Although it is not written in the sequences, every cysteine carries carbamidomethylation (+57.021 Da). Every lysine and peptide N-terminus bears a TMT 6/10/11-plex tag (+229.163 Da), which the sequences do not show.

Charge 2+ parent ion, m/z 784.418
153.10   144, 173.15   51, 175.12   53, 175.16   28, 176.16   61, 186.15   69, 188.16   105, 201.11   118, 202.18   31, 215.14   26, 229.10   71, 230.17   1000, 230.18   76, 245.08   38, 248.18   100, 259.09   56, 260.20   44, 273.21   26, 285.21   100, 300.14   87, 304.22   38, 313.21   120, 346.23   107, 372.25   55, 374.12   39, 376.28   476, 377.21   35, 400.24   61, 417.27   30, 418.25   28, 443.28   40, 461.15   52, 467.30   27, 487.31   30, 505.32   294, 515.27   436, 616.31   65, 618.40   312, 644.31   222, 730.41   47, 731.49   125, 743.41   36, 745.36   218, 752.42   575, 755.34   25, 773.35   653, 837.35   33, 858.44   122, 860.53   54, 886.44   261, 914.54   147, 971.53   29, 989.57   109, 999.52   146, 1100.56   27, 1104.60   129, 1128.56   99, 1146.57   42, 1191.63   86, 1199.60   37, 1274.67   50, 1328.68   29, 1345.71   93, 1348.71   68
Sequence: M[+15.9949]SDEEILEK, almost certain
PTMs: oxidation on M1
Elemental formula: C61[13C]8H116N12[15N]2O24S
Calculated monoisotopic mass: 1566.8217 Da
Share of listed intensity explained: 65%
Cleavages seen: 8 of 8
Organism: Rattus norvegicus
Measured neutral mass: 1566.821 Da
Order taken from the database: none
Identified fragments:
* 376.28 = y_1 +K
* 505.32 = y_2 +E
* 618.40 = y_3 +L
* 731.49 = y_4 +I
* 860.53 = y_5 +E
* 989.57 = y_6 +E
* 1104.60 = y_7 +D
* 1191.63 = y_8 +S
* 377.21 = b_1 +M[+15.9949]
* 837.35 = b_5
* 487.31 = y_2-H2O
* 400.24 = b_2-CH4SO
* 515.27 = b_3-CH4SO
* 644.31 = b_4-CH4SO
* 773.35 = b_5-CH4SO
* 886.44 = b_6-CH4SO
* 999.52 = b_7-CH4SO
* 1128.56 = b_8-CH4SO
* 752.42 = precursor-CH4SO^2+
* 374.12 = internal DEE
* 461.15 = internal SDEE
* 230.17 = whole tag

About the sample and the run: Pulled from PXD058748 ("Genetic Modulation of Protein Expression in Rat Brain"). Material from Rattus norvegicus was analysed. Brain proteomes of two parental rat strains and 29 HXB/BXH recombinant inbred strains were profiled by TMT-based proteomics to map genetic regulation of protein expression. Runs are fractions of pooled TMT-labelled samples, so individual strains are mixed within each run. Sample conditions: material: whole brain. The peptides come from proteins digested with trypsin. Instrument: Orbitrap Fusion (fragmentation by HCD).